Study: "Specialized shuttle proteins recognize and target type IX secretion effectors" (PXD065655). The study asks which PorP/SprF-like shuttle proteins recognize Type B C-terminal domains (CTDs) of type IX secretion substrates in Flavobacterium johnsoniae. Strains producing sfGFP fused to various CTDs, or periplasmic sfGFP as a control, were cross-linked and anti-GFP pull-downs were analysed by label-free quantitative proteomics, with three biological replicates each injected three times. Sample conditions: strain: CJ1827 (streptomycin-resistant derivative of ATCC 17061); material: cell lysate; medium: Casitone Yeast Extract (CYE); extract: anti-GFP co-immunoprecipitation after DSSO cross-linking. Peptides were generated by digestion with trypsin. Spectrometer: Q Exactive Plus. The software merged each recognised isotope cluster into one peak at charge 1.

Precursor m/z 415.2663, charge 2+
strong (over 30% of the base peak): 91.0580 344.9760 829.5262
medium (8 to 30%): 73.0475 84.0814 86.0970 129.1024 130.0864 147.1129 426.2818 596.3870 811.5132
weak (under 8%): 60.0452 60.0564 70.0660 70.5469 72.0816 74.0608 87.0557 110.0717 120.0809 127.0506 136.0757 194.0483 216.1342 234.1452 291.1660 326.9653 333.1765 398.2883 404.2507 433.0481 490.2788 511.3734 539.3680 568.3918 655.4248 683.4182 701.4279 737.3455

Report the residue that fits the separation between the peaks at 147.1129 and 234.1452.
The gap is 87.0323, which matches serine (S), residue mass 87.0320.

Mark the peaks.
| m/z | ion |
|---|---|
| 147.1129 | y1+ +K |
| 234.1452 | y2+ +S |
| 291.1660 | y3+ +G |
| 404.2507 | y4+ +I |
| 426.2818 | b4+ |
| 539.3680 | b5+ +I |
| 596.3870 | b6+ +G |
| 683.4182 | b7+ +S |
| 129.1024 | y1-H2O+ |
| 130.0864 | y1-NH3+ |
| 216.1342 | y2-H2O+ |
| 398.2883 | a4+ |
| 511.3734 | a5+ |
| 568.3918 | a6+ |
| 655.4248 | a7+ |
| 829.5262 | p+ |
| 60.0452 | imm. S |
| 72.0816 | imm. V |
| 84.0814 | imm. K-NH3 |
| 86.0970 | imm. L/I |

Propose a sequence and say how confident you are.
#1 RGVIIGSK, 0.99

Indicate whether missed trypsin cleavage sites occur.
1, on the C-terminal side of R1.

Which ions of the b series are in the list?
b4, b5, b6 and b7.

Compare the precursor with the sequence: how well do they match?
Calc. m/z 415.2663, error -0.1 ppm.